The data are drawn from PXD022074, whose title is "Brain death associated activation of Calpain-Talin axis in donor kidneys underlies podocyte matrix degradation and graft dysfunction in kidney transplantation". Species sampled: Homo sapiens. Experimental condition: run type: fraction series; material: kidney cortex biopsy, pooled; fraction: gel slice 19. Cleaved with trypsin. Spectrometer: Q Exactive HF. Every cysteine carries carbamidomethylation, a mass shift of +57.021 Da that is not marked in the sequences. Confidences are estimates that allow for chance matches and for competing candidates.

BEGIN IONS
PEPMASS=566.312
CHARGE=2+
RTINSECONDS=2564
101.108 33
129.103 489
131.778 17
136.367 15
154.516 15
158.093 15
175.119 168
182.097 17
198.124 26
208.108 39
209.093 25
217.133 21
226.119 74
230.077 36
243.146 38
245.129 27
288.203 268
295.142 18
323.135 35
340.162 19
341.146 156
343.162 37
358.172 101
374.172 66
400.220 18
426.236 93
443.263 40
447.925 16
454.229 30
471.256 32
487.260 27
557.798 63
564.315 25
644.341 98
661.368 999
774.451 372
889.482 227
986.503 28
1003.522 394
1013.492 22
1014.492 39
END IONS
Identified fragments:
175.119 y1 +R
288.203 y2 +L
564.315 y4 +FE
661.368 y5 +P
774.451 y6 +I
889.482 y7 +D
1003.522 y8 +N
243.146 b2 +KN
358.172 b3 +D
471.256 b4 +I
158.093 y1-NH3
400.220 y3-NH3
644.341 y5-NH3
986.503 y8-NH3
226.119 b2-NH3
340.162 b3-H2O
341.146 b3-NH3
454.229 b4-NH3
101.108 a1
443.263 a4
557.798 p-NH3(2+)
217.133 int(PF-CO)
230.077 int(ND)
245.129 int(PF)
343.162 int(NDI)
374.172 int(PFE)
487.260 int(IPFE)
Peptide candidates:
- KNDIPFELR (0.99)
Mods: none | Chemical formula: C51H82N14O15 | Theoretical neutral mass: 1130.6084 Da | Matched intensity: 80% | Backbone bonds with an ion: 7 of 8 | Source protein: Glutathione S-transferase theta-1 (GSTT1, P30711) | Taxon: Homo sapiens